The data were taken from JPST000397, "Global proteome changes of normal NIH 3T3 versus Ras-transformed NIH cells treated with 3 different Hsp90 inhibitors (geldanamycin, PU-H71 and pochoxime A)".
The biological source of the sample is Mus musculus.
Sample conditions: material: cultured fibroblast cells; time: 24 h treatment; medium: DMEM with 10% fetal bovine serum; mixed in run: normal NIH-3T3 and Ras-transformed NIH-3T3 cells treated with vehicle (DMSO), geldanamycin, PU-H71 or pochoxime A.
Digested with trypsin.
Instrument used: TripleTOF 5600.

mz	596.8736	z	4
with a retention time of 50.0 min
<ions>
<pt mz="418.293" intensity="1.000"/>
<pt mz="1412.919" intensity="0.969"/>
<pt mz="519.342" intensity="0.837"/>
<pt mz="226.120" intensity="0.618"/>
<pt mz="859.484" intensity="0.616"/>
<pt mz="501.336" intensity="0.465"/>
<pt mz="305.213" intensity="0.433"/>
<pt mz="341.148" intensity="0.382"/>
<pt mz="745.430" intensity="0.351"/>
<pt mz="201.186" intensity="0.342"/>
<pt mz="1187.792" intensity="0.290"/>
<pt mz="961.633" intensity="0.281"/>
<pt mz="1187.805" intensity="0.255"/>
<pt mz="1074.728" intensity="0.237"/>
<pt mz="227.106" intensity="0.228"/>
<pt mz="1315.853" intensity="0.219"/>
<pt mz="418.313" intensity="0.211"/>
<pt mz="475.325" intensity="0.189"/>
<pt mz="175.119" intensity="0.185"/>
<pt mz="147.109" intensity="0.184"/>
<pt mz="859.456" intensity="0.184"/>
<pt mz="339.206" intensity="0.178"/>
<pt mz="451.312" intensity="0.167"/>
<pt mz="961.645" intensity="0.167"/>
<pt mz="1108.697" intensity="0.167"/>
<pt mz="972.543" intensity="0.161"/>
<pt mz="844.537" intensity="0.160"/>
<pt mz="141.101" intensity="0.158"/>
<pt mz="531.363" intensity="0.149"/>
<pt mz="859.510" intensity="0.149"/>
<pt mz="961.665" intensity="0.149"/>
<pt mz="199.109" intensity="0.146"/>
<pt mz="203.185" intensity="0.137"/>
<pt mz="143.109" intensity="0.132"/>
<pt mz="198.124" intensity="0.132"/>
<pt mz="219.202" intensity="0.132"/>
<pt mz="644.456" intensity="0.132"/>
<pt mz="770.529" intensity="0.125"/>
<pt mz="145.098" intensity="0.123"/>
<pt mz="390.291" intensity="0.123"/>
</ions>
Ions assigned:
175.119 → y1
961.645 → y5
1074.728 → y6
1187.805 → y7
1315.853 → y8
1412.919 → y9
418.293 → b1
519.342 → b2
745.430 → b4
859.484 → b5
501.336 → b2-H2O
198.124 → int(PQ-CO)
199.109 → int(TP)
226.120 → int(PQ)
305.213 → intact tag
Putative peptide: [+304.2054]-ITPENLPQILLQLK[+304.2054]R (near certain)
Elemental formula: C95[13C]14H190N28[15N]2O28; Theoretical neutral mass: 2383.4776 Da; Backbone bonds with an ion: 10 of 14; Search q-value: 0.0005; Residues the ladder does not order: P3-E4, L11-K14